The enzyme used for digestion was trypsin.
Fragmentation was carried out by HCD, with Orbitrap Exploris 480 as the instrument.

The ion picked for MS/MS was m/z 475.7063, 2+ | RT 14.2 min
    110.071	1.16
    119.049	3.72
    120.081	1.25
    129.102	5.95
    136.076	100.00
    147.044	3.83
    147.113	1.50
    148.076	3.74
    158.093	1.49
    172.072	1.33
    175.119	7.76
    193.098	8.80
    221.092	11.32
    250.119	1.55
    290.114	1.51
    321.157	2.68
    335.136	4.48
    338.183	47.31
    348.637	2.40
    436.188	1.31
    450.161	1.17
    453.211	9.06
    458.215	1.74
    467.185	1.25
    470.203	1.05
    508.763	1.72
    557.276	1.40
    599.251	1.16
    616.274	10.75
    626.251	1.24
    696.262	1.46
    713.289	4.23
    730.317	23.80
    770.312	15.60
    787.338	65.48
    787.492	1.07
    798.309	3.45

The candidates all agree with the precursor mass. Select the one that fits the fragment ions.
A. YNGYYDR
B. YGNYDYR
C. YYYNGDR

Candidate B. A count of matched b and y ions gives 5 for A, 8 for B and 2 for C.

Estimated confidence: 0.99
Peak assignments: imm Y 136.076 | y1-NH3 158.093 | internal GN 172.072 | y1 175.119 | a2 193.098 | b2 221.092 | y2-NH3 321.157 | b3 335.136 | y2 338.183 | y3-NH3 436.188 | internal GNYD 450.161 | y3 453.211 | y4-NH3 599.251 | y4 616.274 | y5-NH3 713.289 | y5 730.317 | y6-NH3 770.312 | y6 787.338